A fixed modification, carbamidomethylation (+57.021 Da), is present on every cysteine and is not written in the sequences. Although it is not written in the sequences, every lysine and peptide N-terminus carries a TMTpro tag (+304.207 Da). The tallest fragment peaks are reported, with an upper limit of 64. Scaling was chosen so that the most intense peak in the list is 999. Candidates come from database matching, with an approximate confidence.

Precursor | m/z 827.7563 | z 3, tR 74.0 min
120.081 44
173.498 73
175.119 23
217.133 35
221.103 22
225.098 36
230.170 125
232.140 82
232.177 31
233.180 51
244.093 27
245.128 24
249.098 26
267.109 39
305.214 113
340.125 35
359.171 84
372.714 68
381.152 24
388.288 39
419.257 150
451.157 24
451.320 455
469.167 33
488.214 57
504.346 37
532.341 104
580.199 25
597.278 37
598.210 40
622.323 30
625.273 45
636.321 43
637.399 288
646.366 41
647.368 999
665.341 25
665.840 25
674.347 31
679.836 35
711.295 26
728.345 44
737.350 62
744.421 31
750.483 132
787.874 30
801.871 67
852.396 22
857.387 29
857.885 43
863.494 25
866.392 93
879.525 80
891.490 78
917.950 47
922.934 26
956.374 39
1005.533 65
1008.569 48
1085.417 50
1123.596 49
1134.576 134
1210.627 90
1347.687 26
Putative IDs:
- NLDPFNEHSDEELWK (prob. 99%)
Formula: C99[13C]14H167N23[15N]4O35; Theoretical neutral mass: 2480.2469 Da; Precursor error: +0.1 ppm; Share of listed intensity explained: 82%; Protein's organism: Rattus norvegicus; Residues whose order the peaks leave open: none
Peaks accounted for: y1 = 451.320, y2 = 637.399, y3 = 750.483, y4 = 879.525, y5 = 1008.569, y6 = 1123.596, y7 = 1210.627, y8 = 1347.687, y8++ = 674.347, y12++ = 917.950, b1 = 419.257, b2 = 532.341, b3 = 647.368, b4 = 744.421, b5 = 891.490, b6 = 1005.533, b7 = 1134.576, b8++ = 636.321, b9++ = 679.836, b10++ = 737.350, b11++ = 801.871, b12++ = 866.392, b13++ = 922.934, y8-H2O++ = 665.341, y8-NH3++ = 665.840, b10-H2O++ = 728.345, b12-H2O++ = 857.387, b12-NH3++ = 857.885, a2 = 504.346, a5 = 863.494, internal PF-CO = 217.133, internal HS = 225.098, internal NE = 244.093, internal PF = 245.128, internal EH-H2O = 249.098, internal EH = 267.109, internal HSD = 340.125, internal PFN = 359.171, internal NEH = 381.152, internal EHSD = 469.167, internal PFNE = 488.214, internal PFNEH = 625.273, imm. F = 120.081, whole tag = 305.214

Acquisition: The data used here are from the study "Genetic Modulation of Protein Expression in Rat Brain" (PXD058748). Sample origin: Rattus norvegicus. Enzyme: trypsin. Note that the data were acquired on Orbitrap Fusion with HCD fragmentation.